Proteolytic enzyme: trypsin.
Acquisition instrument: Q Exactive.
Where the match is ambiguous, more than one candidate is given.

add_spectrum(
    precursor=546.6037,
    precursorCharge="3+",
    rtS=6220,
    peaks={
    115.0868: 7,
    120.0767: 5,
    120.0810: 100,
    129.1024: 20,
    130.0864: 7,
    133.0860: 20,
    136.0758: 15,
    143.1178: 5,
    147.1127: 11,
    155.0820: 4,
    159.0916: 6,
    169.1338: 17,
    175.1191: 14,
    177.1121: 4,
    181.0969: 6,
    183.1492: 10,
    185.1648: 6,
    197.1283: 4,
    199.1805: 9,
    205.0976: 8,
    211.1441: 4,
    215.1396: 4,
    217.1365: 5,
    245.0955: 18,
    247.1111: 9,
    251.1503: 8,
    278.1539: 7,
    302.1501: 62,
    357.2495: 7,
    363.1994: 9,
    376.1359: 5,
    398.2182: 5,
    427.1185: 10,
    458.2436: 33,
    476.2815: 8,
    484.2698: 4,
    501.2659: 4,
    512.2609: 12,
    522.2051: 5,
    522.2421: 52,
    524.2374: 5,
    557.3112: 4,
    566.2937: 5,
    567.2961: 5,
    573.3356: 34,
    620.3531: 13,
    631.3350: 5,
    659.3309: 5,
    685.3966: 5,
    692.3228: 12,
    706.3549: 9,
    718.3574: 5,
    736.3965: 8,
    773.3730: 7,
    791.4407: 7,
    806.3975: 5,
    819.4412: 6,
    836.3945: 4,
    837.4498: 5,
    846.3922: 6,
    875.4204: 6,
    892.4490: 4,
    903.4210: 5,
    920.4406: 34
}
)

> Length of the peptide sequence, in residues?
The peptide is 14 residues long.

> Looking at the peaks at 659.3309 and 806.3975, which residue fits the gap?
The separation is 147.0666, consistent with phenylalanine (F) at residue mass 147.0684.

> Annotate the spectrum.
- 147.1127: y1 +K
- 278.1539: y2 +M
- 522.2421: y4 +PM[+15.9949]
- 718.3574: y6 +PV
- 205.0976: b2 +FG
- 512.2609: b5 +GLH
- 659.3309: b6 +F
- 806.3975: b7 +F
- 920.4406: b8 +N
- 129.1024: y1-H2O
- 130.0864: y1-NH3
- 458.2436: y4-CH4SO
- 557.3112: y5-CH4SO
- 903.4210: b8-NH3
- 484.2698: a5
- 631.3350: a6
- 892.4490: a8
- 376.1359: internal-PM[+15.9949]M
- 398.2182: internal-LHF
- 120.0810: immonium F

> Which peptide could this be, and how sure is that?
FGGLHFFNPVPM[+15.9949]MK (prob. 90%) / FGGLHFFNPVPMM[+15.9949]K (prob. 10%)

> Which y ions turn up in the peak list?
y1, y2, y4 and y6.